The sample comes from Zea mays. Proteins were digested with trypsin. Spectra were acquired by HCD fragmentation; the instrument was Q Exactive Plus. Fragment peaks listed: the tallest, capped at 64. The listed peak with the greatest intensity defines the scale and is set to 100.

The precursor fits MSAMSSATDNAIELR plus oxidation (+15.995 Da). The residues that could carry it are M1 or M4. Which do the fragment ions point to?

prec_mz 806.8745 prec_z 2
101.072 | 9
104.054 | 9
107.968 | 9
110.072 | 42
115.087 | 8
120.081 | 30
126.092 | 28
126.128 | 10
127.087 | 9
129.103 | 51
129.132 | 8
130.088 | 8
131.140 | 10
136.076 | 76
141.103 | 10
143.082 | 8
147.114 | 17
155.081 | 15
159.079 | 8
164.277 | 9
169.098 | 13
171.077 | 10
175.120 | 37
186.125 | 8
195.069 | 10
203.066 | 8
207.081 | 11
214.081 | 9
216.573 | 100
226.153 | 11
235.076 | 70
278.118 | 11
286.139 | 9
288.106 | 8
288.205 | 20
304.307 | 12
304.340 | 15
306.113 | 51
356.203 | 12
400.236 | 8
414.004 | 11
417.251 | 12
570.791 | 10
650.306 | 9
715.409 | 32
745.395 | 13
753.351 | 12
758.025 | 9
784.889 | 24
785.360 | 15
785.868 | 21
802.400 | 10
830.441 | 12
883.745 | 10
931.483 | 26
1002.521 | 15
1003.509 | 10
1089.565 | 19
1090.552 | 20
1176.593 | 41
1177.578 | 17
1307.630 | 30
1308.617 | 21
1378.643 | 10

Result: site M1, M[Oxidation]SAMSSATDNAIELR. Localization to M1 is in line with b2 at 235.076, b3 at 306.113 and y12 at 1307.630; localization to M4 is not.

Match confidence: 0.99
What each peak is: 235.076 b2, 306.113 b3, 1176.593 y11, 175.120 y1, 715.409 y6, 1307.630 y12, 931.483 y8, 1308.617 y12+i, 1090.552 y10+i, 288.205 y2, 1089.565 y10, 1177.578 y11+i, 1002.521 y9, 417.251 y3, 830.441 y7, 278.118 a3, 207.081 a2, 1003.509 y9+i, 1378.643 y13, 171.077 b2-64, 104.054 imm M, 288.106 b3-18